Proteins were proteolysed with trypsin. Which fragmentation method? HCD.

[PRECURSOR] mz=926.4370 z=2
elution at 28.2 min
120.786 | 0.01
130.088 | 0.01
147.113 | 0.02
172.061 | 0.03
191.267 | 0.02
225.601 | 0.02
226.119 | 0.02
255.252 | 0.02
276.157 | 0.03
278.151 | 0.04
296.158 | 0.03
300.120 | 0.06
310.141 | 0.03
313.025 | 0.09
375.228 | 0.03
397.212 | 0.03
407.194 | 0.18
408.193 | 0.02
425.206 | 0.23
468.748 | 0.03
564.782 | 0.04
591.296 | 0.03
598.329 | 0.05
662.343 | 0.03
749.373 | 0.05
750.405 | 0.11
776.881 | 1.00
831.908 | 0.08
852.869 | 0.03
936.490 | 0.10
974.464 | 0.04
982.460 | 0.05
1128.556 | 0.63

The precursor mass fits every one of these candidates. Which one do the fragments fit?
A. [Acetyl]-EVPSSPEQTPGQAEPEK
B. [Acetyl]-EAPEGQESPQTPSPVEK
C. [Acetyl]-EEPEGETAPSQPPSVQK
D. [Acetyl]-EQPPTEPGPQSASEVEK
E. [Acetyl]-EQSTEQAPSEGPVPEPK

Answer: D

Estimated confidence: high
Peak assignments:
* 130.088 = y1-17
* 147.113 = y1
* 172.061 = b1
* 226.119 = internal QP
* 276.157 = y2
* 300.120 = b2
* 375.228 = y3
* 425.206 = internal PPTE
* 564.782 = y11^2
* 591.296 = y5
* 662.343 = y6
* 749.373 = y7
* 776.881 = y15^2
* 831.908 = y16-18^2
* 1128.556 = y11